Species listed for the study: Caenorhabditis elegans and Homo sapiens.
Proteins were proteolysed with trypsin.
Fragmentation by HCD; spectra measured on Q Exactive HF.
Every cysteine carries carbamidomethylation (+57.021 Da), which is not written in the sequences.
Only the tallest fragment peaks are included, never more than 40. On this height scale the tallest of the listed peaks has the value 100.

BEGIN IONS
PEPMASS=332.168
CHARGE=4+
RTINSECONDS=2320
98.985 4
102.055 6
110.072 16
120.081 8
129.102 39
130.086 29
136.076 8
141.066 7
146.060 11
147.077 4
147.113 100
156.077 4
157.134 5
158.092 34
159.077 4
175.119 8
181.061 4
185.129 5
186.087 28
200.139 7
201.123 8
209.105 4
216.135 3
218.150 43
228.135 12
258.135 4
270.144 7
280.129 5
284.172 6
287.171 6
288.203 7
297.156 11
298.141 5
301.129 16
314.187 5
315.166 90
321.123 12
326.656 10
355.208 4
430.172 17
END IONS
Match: YHELLEDAAHK
Est. probability: 95%
Modified residues: none | Intensity explained: 41% | Bonds covered: 5 of 10 | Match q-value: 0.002 | Organism: Caenorhabditis elegans
Ion assignments: 147.113 = y1, 284.172 = y2, 355.208 = y3, 301.129 = b2, 430.172 = b3, 129.102 = y1-18, 130.086 = y1-17, 326.656 = y6-18^2, 102.055 = E immonium, 110.072 = H immonium, 136.076 = Y immonium